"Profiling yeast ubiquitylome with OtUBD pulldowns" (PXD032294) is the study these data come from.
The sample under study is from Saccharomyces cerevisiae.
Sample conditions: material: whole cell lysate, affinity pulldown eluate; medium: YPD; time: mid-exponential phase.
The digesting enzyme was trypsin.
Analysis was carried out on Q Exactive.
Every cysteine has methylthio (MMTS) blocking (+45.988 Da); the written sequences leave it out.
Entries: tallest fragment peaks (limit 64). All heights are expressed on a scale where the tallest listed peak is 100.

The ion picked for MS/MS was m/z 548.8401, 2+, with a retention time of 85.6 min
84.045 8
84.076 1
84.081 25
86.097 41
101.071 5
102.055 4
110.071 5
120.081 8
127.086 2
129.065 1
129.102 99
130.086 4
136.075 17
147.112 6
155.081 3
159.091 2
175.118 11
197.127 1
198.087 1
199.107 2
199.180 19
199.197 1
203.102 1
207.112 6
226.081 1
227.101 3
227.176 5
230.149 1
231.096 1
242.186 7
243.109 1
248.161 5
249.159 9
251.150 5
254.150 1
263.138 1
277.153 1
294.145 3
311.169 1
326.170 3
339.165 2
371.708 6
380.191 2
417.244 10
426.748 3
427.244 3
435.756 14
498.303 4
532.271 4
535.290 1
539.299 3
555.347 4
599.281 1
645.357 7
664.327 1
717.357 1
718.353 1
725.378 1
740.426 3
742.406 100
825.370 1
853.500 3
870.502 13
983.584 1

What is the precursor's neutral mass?
Taking the proton mass 1.00728 off the m/z and then multiplying by 2 gives 1095.666 Da.

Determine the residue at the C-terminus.
Arginine, R.

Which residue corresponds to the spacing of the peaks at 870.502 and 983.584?
Taking the difference yields 113.082, in agreement with leucine or isoleucine (L/I), residue mass 113.084.

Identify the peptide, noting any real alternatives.
LLKPLDLER - 99%

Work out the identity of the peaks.
Imm-E-H2O at 84.05; Imm-K-NH3 at 84.08; Imm-L/I at 86.10; Imm-E at 102.06; y1 at 175.12; a2 at 199.18; b2 at 227.18; int(LK) at 242.19; int(PLD) at 326.17; y6^2 at 371.71; y3 at 417.24; y7-H2O^2 at 426.75; y7-NH3^2 at 427.24; y7^2 at 435.76; y4 at 532.27; y5 at 645.36; y6-NH3 at 725.38; y6 at 742.41; y7 at 870.50; y8 at 983.58

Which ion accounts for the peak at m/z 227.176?
m/z 227.176 is due to b2, that is, the first 2 residues (LL), charge 1+.

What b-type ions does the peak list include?
b2.

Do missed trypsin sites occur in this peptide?
None present.

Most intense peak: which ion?
It is y6 at m/z 742.406: the last 6 residues (PLDLER), charge 1+.